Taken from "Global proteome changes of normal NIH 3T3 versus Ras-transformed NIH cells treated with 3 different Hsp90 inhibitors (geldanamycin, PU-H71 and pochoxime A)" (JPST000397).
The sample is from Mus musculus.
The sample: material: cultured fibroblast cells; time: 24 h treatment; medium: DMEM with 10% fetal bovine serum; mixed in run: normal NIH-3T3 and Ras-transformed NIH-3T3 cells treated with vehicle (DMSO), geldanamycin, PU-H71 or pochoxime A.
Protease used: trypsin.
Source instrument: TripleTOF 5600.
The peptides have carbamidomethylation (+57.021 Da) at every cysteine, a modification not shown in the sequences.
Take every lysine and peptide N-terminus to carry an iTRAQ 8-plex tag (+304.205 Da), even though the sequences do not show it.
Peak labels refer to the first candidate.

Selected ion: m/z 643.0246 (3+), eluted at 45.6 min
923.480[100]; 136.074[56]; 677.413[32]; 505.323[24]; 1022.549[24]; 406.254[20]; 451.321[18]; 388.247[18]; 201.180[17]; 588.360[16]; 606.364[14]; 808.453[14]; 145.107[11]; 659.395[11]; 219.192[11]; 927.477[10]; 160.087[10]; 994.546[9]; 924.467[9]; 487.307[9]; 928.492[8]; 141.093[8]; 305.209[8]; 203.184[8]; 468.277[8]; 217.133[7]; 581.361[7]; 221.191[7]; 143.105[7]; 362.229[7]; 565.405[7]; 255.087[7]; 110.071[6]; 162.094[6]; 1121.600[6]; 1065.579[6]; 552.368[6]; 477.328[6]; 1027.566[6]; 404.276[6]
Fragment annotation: 451.321 is y1 +K, 552.368 is y2 +T, 468.277 is b1 +Y, 581.361 is b2 +L, 406.254 is y4-NH3^2, 136.074 is imm Y
ID: YLM[Oxidation]IEEYLTK
Certainty: 0.90
Organism: Mus musculus; Observed mass: 1926.052 Da; Residues whose order the peaks leave open: M3-L8